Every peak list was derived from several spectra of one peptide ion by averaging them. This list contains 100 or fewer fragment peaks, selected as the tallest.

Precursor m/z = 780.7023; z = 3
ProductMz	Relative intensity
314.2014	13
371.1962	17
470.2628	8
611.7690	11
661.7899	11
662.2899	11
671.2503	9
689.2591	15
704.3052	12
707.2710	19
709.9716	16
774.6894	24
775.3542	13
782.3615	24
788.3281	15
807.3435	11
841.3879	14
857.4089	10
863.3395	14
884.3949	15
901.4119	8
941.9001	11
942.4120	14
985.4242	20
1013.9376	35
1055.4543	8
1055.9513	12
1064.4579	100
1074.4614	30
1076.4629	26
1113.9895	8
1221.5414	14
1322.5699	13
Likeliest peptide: LVTGSDSSTAVTFGC(+57.02)NSWVHSK
Probability correct: 0.99
Chemical formula: C100H154N28O35S
Monoisotopic mass: 2339.0852 Da
Explained intensity: 69%
Bond coverage: 12 of 21
Labelled peaks:
* 314.2014 = b3
* 371.1962 = y3
* 470.2628 = y4
* 661.7899 = y11++
* 662.2899 = y11++ 13C
* 709.9716 = y20+++
* 774.6894 = parent-H2O+++
* 857.4089 = y7
* 884.3949 = y16++
* 901.4119 = b10-H2O
* 941.9001 = y17++
* 942.4120 = y17++ 13C
* 985.4242 = y18++
* 1013.9376 = y19++
* 1055.4543 = y20-H2O++
* 1055.9513 = y20-NH3++
* 1064.4579 = y20++
* 1074.4614 = y9
* 1113.9895 = y21++
* 1221.5414 = y10
* 1322.5699 = y11

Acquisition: The sample was obtained from Zea mays. Fragmentation | CID.